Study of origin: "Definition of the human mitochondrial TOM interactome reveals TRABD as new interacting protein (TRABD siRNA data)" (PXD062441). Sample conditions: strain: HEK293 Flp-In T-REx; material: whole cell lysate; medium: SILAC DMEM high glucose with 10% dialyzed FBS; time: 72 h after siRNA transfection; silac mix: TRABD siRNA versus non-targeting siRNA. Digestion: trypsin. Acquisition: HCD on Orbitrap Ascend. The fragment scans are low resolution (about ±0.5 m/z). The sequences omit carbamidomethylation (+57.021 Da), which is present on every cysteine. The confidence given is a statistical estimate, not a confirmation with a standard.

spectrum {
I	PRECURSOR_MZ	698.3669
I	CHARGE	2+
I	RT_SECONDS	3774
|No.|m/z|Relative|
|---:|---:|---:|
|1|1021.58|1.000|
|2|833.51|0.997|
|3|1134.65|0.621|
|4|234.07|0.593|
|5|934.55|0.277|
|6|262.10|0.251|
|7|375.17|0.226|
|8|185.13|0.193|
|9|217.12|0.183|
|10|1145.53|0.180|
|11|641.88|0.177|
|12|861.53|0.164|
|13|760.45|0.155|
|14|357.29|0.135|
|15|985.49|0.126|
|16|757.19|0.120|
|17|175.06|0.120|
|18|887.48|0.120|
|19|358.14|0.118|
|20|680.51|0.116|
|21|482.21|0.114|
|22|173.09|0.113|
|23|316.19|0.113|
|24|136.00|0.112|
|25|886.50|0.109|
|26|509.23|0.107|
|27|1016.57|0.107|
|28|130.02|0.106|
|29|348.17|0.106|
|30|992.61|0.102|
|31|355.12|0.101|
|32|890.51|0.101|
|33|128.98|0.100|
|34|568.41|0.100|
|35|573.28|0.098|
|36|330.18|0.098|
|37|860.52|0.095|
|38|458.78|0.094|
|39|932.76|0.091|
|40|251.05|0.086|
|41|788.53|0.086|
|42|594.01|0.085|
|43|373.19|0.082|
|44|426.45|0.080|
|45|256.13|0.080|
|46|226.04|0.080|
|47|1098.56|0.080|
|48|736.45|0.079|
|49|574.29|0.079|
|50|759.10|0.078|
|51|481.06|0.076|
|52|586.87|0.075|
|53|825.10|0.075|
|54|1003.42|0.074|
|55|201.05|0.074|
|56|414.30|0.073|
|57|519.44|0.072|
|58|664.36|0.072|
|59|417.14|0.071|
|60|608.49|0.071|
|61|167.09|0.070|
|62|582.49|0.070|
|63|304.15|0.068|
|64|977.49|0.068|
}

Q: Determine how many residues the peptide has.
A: 11 residues long.

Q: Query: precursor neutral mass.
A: Neutral mass: 1394.719 Da; formula: (m/z − 1.00728) × 2.

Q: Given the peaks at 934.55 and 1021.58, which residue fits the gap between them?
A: The residue matching the gap of 87.03 is serine (S), residue mass 87.03.

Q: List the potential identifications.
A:
#1 NFLSTPQFLYR[+10.0083], very strong, 99%

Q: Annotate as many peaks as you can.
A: 185.13 y_1, 348.17 y_2, 608.49 y_4, 736.45 y_5, 833.51 y_6, 417.14 y_6²⁺, 934.55 y_7, 1021.58 y_8, 1134.65 y_9, 262.10 b_2, 375.17 b_3, 788.53 b_7, 167.09 y_1-H2O, 330.18 y_2-H2O, 1003.42 y_8-H2O, 357.29 b_3-H2O, 234.07 a_2, 760.45 a_7, 136.00 immonium Y

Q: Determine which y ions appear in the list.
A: y1, y2, y4, y5, y6, y7, y8 and y9.

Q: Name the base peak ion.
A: Ion y_8 is the peak at m/z 1021.58: the last 8 residues (STPQFLYR), charge 1+.